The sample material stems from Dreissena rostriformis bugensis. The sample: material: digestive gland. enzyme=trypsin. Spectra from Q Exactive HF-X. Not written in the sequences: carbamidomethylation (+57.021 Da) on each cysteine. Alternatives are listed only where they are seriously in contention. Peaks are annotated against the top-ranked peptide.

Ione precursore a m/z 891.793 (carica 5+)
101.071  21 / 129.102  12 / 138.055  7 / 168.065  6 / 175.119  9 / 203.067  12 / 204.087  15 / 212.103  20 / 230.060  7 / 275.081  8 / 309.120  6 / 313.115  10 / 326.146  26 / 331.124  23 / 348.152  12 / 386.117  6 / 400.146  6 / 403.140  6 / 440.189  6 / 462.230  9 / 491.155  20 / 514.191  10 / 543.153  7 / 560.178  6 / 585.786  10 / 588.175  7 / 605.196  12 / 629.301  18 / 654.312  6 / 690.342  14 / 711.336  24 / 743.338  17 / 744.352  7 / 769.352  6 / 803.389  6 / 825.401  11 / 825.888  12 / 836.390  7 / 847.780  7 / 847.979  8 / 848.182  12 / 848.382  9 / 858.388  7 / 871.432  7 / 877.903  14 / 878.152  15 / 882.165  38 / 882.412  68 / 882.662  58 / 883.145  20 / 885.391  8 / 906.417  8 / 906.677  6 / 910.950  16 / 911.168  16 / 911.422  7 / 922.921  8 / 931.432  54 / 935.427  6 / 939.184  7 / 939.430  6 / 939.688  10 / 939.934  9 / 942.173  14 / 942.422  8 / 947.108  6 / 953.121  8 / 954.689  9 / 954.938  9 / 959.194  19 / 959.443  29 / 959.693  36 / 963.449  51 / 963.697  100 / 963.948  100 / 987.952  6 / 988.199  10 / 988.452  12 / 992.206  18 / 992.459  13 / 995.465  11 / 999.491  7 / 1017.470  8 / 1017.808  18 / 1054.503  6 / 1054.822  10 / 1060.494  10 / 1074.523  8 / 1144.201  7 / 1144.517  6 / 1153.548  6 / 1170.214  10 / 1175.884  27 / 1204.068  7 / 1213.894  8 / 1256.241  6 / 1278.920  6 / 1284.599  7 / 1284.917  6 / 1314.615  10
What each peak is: 101.071 (imm(Q)); 175.119 (y1); 203.067 (b2); 313.115 (b3-H2O); 326.146 (int(NPN)); 331.124 (b3); 403.140 (int(QCN)); 440.189 (int(NPNN)); 491.155 (b4); 585.786 (y10^2+); 588.175 (b5-NH3); 605.196 (b5); 629.301 (y5); 654.312 (y11^2+); 711.336 (y12^2+); 743.338 (y6); 769.352 (y21^3+); 825.401 (y14^2+); 871.432 (y7); 922.921 (y16-NH3^2+); 931.432 (y16^2+); 995.465 (y17^2+); 999.491 (y8); 1017.470 (y28^3+); 1017.808 (y28^3+ isotope); 1074.523 (y19^2+); 1153.548 (y21^2+); 1175.884 (y32^3+); 1204.068 (y22^2+); 1213.894 (y33^3+)
Likeliest peptide: SDQCNPNNPSYQGHQTGYTGTGTKPDLDNHGNQKNPNNER
Conf.: 99%
Modifications: only the fixed ones
Elemental formula: C180H272N62O70S
Calculated mass: 4453.9351 Da
Share of listed intensity explained: 28%
Bonds covered: 21 of 39
Source protein: Uncharacterized protein (DPMN_035380, A0A9D4M9K1)
Stretches of unproven order: S1-D2, P6-N7, P9-Q12, G13-Y18, G20-T21, G22-T23, P25-D26, L27-D28, G31-N32, P36-E39